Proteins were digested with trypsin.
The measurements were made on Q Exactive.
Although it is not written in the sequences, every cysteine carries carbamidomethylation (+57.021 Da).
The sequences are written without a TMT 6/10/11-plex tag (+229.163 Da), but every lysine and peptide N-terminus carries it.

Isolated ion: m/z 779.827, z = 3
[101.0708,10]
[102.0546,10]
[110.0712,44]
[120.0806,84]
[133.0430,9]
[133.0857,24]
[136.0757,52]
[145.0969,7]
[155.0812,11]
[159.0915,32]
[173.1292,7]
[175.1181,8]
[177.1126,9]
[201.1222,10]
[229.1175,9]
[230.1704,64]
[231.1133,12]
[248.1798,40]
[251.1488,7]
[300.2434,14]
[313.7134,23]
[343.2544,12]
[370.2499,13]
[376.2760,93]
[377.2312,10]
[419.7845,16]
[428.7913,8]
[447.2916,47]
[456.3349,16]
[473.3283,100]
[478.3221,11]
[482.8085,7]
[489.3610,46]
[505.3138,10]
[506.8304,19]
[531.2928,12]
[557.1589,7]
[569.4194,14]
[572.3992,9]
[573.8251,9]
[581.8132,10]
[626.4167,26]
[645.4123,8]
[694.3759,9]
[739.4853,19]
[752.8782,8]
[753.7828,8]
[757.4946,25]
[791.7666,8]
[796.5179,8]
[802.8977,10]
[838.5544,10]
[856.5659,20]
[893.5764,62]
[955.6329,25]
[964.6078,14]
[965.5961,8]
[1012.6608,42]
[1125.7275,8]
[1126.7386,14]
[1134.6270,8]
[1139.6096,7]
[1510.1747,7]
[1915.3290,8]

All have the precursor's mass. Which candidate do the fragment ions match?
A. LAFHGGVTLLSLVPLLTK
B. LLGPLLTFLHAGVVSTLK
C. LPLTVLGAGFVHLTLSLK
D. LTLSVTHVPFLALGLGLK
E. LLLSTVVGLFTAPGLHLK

Choice E, LLLSTVVGLFTAPGLHLK.

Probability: 99%
Ion assignments:
y(1): 376.2760
imm(F): 120.0806
whole tag: 230.1704
y(6): 893.5764
y(6)++: 447.2916
y(2): 489.3610
imm(H): 110.0712
b(8): 1012.6608
y(3): 626.4167
b(5): 757.4946
b(7): 955.6329
y(3)++: 313.7134
b(6): 856.5659
b(5)-H2O: 739.4853
b(2): 456.3349
b(3): 569.4194
y(7): 964.6078
y(4)++: 370.2499
b(1): 343.2544
int. PG: 155.0812
int. LS: 201.1222
b(6)-H2O: 838.5544
b(9): 1125.7275
y(5): 796.5179
int. LH: 251.1488
int. LS-CO: 173.1292
y(7)++: 482.8085